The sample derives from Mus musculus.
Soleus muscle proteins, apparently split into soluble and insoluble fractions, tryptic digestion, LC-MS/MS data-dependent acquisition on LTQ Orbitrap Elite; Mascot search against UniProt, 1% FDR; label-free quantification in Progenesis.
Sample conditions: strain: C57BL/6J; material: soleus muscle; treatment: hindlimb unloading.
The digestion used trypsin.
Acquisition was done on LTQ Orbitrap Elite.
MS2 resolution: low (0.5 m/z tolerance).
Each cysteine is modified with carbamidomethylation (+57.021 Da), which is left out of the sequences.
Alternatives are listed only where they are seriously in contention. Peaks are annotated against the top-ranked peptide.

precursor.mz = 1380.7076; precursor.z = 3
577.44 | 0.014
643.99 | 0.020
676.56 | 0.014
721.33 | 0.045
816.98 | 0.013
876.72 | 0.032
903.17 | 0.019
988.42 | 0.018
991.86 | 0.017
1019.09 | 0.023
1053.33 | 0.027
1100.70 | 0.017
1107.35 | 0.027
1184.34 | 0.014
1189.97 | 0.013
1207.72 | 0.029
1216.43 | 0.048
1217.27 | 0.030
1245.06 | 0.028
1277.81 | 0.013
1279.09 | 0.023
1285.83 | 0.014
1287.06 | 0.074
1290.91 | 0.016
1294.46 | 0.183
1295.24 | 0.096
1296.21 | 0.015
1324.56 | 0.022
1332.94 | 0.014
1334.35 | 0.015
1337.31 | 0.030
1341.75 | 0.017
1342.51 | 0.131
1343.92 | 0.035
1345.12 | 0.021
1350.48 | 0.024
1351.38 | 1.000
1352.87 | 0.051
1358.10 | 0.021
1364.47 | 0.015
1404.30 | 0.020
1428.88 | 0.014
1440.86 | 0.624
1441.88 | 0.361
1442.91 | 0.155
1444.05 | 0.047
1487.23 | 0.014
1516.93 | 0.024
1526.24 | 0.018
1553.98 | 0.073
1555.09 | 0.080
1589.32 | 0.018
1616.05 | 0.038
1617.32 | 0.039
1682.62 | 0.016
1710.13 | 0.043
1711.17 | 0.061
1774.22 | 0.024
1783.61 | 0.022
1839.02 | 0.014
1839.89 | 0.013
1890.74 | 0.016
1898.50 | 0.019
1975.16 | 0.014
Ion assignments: 643.99: y12^2 | 876.72: y8 | 1019.09: y20^2 | 1216.43: b22^2 | 1245.06: b23^2 | 1287.06: y12 | 1294.46: b24^2 | 1343.92: y13 | 1345.12: y13+i | 1440.86: y14 | 1441.88: y14+i | 1516.93: b14 | 1553.98: y15 | 1555.09: y15+i | 1616.05: b15 | 1710.13: y17
ID: LKSHPSAPWTGQIIVTEEEPTEGVIPGPPTDLSVTEATR (confidence 99%)
Elemental formula: C183H291N47O62
Mass error: -1.3 ppm
Intensity explained: 42%
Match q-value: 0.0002
Protein match: Myomesin-1 (Myom1, Q62234)
Protein's organism: Mus musculus
Measured neutral mass: 4139.101 Da